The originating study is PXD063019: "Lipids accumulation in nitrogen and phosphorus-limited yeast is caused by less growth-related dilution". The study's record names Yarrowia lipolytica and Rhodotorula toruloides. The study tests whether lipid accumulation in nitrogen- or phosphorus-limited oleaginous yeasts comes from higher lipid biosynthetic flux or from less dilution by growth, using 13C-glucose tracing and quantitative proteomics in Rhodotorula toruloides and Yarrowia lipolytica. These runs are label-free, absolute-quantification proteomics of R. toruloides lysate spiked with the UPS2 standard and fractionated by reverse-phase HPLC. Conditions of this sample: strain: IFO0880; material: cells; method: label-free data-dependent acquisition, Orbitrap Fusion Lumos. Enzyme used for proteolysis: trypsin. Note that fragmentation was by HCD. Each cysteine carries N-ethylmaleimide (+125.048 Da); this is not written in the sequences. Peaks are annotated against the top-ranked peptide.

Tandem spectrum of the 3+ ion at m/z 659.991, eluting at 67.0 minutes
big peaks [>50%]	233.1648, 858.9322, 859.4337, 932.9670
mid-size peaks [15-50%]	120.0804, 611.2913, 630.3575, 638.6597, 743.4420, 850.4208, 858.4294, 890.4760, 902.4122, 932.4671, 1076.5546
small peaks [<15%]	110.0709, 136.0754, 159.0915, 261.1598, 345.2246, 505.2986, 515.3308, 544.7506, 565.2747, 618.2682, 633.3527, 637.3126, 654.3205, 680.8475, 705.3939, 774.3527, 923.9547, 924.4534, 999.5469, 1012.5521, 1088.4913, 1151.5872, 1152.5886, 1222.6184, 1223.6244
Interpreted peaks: 345.2246 is y3+ | 515.3308 is y5+ | 630.3575 is y6+ | 743.4420 is y7+ | 890.4760 is y8+ | 1076.5546 is y9+ | 611.2913 is b5+ | 774.3527 is b6+ | 902.4122 is b7+ | 1088.4913 is b8+ | 544.7506 is b8++ | 618.2682 is b9++ | 1012.5521 is y9-CH4SO+ | 638.6597 is p-CH4SO+++ | 654.3205 is p-NH3+++ | 136.0754 is imm. Y | 159.0915 is imm. W
Plausible peptides:
1) DRNPQYQWM(+15.99)LDAVGLR (prob. 99%)
Measured neutral mass: 1976.951 Da
Order not shown by the fragments: D1-Q5, A12-V13, G14-R16